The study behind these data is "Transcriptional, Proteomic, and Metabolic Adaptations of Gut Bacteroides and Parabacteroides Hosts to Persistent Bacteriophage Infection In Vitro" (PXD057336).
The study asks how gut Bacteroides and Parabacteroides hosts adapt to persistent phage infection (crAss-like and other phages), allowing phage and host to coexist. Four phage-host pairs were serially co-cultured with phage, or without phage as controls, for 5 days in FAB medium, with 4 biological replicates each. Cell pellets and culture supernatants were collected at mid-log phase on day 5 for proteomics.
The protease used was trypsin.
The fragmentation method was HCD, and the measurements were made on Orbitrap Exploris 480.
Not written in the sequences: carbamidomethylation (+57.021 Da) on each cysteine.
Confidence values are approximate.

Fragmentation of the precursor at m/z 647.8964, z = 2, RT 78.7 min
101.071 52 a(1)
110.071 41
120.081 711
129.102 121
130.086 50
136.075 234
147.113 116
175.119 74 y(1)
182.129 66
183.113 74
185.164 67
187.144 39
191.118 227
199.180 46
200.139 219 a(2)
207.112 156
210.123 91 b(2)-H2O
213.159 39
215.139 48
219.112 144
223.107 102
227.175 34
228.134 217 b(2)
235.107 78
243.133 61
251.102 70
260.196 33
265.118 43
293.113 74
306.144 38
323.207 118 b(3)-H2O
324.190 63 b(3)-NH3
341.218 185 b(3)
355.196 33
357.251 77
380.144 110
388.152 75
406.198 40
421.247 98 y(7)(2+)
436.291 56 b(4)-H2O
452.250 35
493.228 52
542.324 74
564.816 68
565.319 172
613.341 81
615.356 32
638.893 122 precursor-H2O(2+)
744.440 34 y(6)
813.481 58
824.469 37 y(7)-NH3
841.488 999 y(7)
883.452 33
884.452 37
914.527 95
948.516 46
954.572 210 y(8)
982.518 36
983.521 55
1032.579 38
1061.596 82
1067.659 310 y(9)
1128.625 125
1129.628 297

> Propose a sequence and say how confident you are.
QVIIPTNLQIR
Certainty: 0.99
Apparently also in the isolation window: SFFTNTIQPLK, charge 2, m/z 648.35; its peaks: 147.113 (y(1)), 235.107 (b(2)), 260.196 (y(2)), 357.251 (y(3)), 813.481 (y(7)), 914.527 (y(8)), 1061.596 (y(9))